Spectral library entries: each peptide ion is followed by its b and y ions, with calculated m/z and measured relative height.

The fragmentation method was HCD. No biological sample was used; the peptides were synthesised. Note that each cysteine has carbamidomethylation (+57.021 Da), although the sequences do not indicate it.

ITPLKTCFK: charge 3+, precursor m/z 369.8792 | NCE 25
147.113 5 y1
215.139 22 b2
277.189 3 b5++
294.181 5 y2
342.181 3 y5++
398.723 8 y6++
447.249 100 y7++
454.212 5 y3
497.773 20 y8++
555.260 18 y4
683.354 38 y5
796.439 22 y6

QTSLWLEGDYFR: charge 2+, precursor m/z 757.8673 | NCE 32
175.119 12 y1
230.114 24 b2
317.146 8 b3
322.187 4 y2
430.230 4 b4
485.251 37 y3
600.278 7 y4
616.309 3 b5
657.299 49 y5
729.393 1 b6
786.342 67 y6
899.426 100 y7
1085.505 92 y8
1198.589 20 y9
1285.621 53 y10
1386.669 9 y11

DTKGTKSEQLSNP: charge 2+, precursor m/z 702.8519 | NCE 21
116.071 4 y1
230.114 6 y2
317.146 3 y3
430.230 1 y4
503.246 2 b5
544.783 1 b10++
558.288 1 y5
588.299 6 b11++
594.815 4 y11++
631.341 4 b6
645.320 100 b12++
847.416 2 b8
975.474 2 b9
1060.527 4 y10
1088.558 5 b10
1175.590 6 b11
1289.633 2 b12

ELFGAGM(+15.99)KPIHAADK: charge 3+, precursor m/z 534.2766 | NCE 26
147.113 5 y1
243.134 21 b2
262.140 2 y2
271.140 2 y5++
333.177 2 y3
376.208 3 y7++
390.202 1 b3
404.214 5 y4
440.256 2 y8++
513.774 3 y9++
541.273 5 y5
542.284 36 y10++
577.803 21 y11++
606.314 88 y12++
679.848 100 y13++
727.858 3 b14++
736.390 3 y14++
751.410 9 y7
879.505 2 y8

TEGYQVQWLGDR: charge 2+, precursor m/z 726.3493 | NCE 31
175.119 33 y1
231.098 64 b2
288.119 55 b3
290.146 5 y2
347.167 54 y3
451.182 13 b4
460.251 44 y4
579.241 10 b5
646.331 66 y5
678.309 8 b6
774.389 99 y6
873.458 100 y7
992.447 3 b8
1001.516 85 y8
1105.531 3 b9
1164.580 16 y9
1221.601 86 y10
1277.580 3 b11